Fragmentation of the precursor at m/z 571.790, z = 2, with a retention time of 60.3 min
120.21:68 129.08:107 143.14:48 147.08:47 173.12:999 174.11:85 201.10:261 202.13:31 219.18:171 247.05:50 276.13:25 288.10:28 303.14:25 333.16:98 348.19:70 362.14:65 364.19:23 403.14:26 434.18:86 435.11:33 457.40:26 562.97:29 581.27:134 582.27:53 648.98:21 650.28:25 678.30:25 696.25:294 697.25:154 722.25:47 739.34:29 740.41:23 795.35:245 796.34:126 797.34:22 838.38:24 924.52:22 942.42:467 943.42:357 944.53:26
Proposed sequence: SIFVDFTGEK, 0.50; alternatively SLFVDFTGEK, 0.50
Measured neutral mass: 1141.565 Da
What each peak is (best match):
y(1)-H2O 129.08
y(1) 147.08
a(2) 173.12
b(2) 201.10
y(2) 276.13
y(3) 333.16
b(3) 348.19
y(4) 434.18
y(4)+i 435.11
y(5) 581.27
y(5)+i 582.27
y(6)-H2O 678.30
y(6) 696.25
y(6)+i 697.25
y(7) 795.35
y(7)+i 796.34
y(8)-H2O 924.52
y(8) 942.42
y(8)+i 943.42

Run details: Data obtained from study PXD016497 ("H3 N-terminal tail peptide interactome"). The sample analysed here came from Xenopus laevis. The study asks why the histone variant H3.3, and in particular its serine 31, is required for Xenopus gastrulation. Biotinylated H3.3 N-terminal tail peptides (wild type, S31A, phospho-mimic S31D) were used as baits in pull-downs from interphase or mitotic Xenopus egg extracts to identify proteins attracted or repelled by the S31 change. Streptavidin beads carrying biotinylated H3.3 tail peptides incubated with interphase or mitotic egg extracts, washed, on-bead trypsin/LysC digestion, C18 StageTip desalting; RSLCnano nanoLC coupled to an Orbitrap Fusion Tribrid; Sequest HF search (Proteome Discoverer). Digestion was done with trypsin. Fragmentation | HCD. Fragment m/z values are accurate only to about 0.5.